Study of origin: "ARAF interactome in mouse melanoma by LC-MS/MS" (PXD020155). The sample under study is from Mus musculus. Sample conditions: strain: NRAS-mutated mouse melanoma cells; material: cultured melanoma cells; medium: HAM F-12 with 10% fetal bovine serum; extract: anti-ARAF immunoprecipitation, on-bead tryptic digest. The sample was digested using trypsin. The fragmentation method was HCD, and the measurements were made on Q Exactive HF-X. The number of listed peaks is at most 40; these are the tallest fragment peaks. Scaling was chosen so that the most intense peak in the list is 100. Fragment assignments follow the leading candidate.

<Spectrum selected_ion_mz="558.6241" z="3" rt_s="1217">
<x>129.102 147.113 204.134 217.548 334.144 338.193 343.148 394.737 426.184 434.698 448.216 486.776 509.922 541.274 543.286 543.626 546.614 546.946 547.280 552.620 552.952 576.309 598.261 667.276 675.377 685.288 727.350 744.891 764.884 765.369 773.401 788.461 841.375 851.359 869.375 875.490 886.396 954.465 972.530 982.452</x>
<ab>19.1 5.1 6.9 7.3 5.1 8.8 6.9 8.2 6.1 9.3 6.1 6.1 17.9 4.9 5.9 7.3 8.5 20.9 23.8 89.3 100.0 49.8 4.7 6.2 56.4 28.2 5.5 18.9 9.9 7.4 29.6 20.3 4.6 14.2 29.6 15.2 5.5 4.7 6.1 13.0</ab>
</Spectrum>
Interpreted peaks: 552.95: prec-NH3^3+, 552.62: prec-H2O^3+, 675.38: y6, 576.31: y5, 773.40: y15^2+, 869.38: b9-NH3, 685.29: b7-NH3, 788.46: y7, 129.10: y1-H2O, 744.89: y14^2+, 875.49: y8, 982.45: b10-NH3, 764.88: y15-NH3^2+, 434.70: b9-H2O^2+, 338.19: y6^2+, 394.74: y7^2+, 204.13: y2, 343.15: b7-NH3^2+, 486.78: y9^2+, 886.40: b9, 727.35: b14-NH3^2+, 147.11: y1, 598.26: b6-NH3
Rank 1: QGSGRESPSLVSREGK
Match confidence: 99%
PTMs: none
Formula: C67H116N24O26
Calculated monoisotopic mass: 1672.8493 Da
Cleavages seen: 9 of 15
Protein's organism: Mus musculus
Observed mass: 1672.850 Da